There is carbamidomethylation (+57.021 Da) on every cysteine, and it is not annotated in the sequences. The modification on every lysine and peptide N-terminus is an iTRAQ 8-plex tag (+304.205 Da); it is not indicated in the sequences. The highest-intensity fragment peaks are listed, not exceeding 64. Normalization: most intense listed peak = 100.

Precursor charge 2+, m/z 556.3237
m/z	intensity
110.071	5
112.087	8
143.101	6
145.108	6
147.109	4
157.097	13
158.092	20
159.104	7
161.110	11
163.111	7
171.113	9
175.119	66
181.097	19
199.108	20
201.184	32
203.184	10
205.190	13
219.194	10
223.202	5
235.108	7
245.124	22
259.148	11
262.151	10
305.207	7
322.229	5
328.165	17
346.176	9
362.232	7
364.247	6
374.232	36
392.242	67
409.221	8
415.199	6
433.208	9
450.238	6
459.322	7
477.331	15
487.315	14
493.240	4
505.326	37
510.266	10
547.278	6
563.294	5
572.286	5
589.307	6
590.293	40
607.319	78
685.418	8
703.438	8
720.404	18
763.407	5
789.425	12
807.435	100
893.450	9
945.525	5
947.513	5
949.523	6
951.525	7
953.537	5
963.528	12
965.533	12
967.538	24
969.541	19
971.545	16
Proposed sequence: SIPTFSR
Probability: 0.99
Alternative assignments: none found
Mods: only the fixed ones | Formula: C43[13C]7H82N13[15N]O14 | Error: -1.0 ppm | Intensity explained: 53% | Bond coverage: 6 of 6 | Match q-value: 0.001 | Protein: Agmatinase (PTTT1_LOCUS35027, A0A8J9X984) | Position in protein: 31-37 | Order not shown by the fragments: none
Explained peaks:
mz,ion
175.119,y1
262.151,y2
409.221,y3
510.266,y4
607.319,y5
720.404,y6
392.242,b1
505.326,b2
703.438,b4
158.092,y1-17
245.124,y2-17
493.240,y4-17
589.307,y5-18
590.293,y5-17
487.315,b2-18
685.418,b4-18
364.247,a1
477.331,a2
171.113,int(PT-28)
181.097,int(PT-18)
199.108,int(PT)
235.108,int(FS)
328.165,int(PTF-18)
346.176,int(PTF)
433.208,int(PTFS)
112.087,immonium R-17

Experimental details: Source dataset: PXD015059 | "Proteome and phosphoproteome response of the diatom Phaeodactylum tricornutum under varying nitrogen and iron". In terms of species, the sample is from Phaeodactylum tricornutum. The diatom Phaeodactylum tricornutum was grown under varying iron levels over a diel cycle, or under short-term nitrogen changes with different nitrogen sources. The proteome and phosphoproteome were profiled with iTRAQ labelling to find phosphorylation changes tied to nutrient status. Sample details: material: cells. Proteolysis was carried out with trypsin. Instrument for these spectra: LTQ Orbitrap Velos.